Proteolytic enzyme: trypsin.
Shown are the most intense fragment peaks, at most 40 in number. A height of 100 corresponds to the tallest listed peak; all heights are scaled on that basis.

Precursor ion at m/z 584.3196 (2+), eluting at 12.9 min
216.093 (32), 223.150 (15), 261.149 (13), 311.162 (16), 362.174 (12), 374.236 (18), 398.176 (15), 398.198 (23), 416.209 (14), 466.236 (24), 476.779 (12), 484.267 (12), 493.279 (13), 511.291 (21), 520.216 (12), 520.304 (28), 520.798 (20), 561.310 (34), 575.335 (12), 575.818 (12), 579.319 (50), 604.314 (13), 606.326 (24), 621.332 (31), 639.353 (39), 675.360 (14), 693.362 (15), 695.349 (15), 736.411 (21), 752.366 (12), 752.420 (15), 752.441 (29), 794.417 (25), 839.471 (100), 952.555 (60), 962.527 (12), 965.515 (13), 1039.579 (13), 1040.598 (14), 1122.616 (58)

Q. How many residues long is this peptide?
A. 10 amino acid residues.

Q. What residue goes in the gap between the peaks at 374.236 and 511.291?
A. Taking the difference yields 137.055, in agreement with histidine (H), residue mass 137.059.

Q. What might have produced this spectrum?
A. {"(cam)-ASLSLQHINK": "strong, 90%"}

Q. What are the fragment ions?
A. 839.47 y7 | 952.56 y8 | 639.35 y5 | 216.09 b2 | 752.44 y6 | 520.30 y9++ | 794.42 b7 | 466.24 internal SLQH | 398.20 b4-H2O | 511.29 y4 | 374.24 y3 | 416.21 b4 | 1039.58 y9 | 575.82 parent-NH3++ | 476.78 y8++